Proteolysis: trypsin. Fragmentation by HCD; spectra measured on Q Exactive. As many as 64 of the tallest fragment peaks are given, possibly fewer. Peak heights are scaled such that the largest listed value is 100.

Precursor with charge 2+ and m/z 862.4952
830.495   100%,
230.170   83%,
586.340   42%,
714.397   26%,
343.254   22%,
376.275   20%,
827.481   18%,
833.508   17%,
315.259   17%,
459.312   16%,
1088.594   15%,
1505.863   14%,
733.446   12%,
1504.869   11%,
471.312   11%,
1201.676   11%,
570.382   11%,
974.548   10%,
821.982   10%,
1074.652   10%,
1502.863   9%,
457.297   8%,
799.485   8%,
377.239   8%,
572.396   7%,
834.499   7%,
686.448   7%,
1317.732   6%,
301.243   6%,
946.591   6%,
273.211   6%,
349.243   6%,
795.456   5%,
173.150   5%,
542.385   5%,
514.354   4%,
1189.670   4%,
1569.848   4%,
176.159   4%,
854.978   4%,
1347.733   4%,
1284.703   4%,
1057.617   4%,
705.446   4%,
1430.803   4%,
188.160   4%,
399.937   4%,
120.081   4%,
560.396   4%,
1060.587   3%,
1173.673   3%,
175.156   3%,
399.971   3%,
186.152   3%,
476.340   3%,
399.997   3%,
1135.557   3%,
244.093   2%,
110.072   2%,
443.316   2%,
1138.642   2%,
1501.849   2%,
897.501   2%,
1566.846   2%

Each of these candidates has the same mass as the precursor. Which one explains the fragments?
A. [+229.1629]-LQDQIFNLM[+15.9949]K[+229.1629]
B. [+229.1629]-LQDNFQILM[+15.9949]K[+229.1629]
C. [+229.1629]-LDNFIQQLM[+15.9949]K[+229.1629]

The answer is [+229.1629]-LQDQIFNLM[+15.9949]K[+229.1629], option A. b and y ions matched: 11 for A, 7 for B and 4 for C.

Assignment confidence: 0.99
Peak annotations: immonium F (120.08) | tag ion (230.17) | a1+ (315.26) | b1+ (343.25) | y1+ (376.28) | a2+ (443.32) | y2-CH4SO+ (459.31) | b2+ (471.31) | y3-CH4SO+ (572.40) | b3+ (586.34) | b4+ (714.40) | a5+ (799.49) | b5+ (827.48) | prec-CH4SO++ (830.50) | y5-CH4SO+ (833.51) | y5+ (897.50) | y6-CH4SO+ (946.59) | b6+ (974.55) | y7-CH4SO+ (1074.65) | b7+ (1088.59) | y7+ (1138.64) | y8-CH4SO+ (1189.67) | b8+ (1201.68) | y9-CH4SO+ (1317.73)